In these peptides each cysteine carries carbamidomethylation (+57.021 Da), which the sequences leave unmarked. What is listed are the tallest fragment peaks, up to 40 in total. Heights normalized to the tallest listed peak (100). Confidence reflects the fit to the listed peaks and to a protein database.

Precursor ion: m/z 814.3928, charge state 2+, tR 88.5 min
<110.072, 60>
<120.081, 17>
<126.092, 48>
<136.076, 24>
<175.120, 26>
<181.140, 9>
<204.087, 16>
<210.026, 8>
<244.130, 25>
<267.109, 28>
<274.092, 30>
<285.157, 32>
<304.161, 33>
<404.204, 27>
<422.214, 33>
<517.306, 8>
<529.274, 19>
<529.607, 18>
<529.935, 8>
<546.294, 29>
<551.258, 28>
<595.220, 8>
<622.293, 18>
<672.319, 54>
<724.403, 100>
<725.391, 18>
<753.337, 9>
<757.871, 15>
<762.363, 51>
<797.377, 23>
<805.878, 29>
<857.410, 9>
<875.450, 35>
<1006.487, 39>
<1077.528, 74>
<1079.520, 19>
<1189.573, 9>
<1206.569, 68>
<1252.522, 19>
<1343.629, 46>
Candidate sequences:
1) [Acetyl]-NKHEAMITDLEER, 99%
Formula: C67H110N20O25S; Error: +2.4 ppm; Matched intensity: 61%; Backbone bonds with an ion: 9 of 12; Precursor neutral mass: 1626.771 Da; Residues whose order the peaks leave open: N1-K2, T8-D9, L10-E11
Assigned peaks:
110.072	Imm-H
175.120	y1
267.109	int(HE)
285.157	b2
304.161	y2
404.204	b3-H2O
422.214	b3
546.294	y4
551.258	b4
622.293	b5
672.319	y11++
753.337	b6
762.363	y6
805.878	precursor-NH3++
875.450	y7
1006.487	y8
1077.528	y9
1206.569	y10
1343.629	y11

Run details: The sample derives from Homo sapiens. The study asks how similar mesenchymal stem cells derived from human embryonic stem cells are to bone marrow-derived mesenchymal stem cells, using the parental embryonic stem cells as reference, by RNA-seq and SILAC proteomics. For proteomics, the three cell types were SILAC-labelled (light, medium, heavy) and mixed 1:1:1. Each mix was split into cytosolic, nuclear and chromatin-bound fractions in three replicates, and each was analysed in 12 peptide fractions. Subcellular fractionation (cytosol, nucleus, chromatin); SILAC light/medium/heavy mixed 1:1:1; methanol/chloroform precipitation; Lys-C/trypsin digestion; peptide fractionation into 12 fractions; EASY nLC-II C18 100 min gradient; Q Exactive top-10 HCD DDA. Proteolysis: trypsin. Tandem mass spectra were obtained by HCD.